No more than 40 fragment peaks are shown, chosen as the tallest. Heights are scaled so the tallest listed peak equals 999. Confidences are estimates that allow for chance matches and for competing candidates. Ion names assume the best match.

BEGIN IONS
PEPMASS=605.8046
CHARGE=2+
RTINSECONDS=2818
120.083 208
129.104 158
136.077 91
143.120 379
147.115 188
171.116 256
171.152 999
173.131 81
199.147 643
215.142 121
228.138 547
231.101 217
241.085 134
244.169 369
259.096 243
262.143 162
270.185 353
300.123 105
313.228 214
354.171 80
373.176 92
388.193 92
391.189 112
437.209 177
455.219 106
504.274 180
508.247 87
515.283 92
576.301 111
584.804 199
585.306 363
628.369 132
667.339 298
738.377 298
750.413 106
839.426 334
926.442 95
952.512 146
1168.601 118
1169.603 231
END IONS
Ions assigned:
m/z 839.426: y7
m/z 667.339: y5
m/z 738.377: y6
m/z 259.096: b2
m/z 231.101: a2
m/z 147.115: y1
m/z 504.274: y4
m/z 262.143: y2
m/z 129.104: y1-H2O
m/z 952.512: y8
m/z 241.085: b2-H2O
m/z 391.189: y3
m/z 455.219: b4-H2O
m/z 373.176: y3-H2O
m/z 136.077: Imm-Y
m/z 354.171: b3-H2O
Candidates: {"EELTAYLEDK": "high, 99%"}
Modified residues: none
Elemental formula: C53H83N11O21
Calculated mass: 1209.5765 Da
Precursor error: +15.0 ppm
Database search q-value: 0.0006
Observed mass: 1209.595 Da
Order taken from the database: none

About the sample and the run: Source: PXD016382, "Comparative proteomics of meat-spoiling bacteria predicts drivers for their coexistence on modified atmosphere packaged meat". Conditions of this sample: material: bacterial cells; medium: meat simulation medium; time: exponential growth phase. Cleaved with trypsin. The instrument in this experiment was Q Exactive HF-X; ions were fragmented by HCD.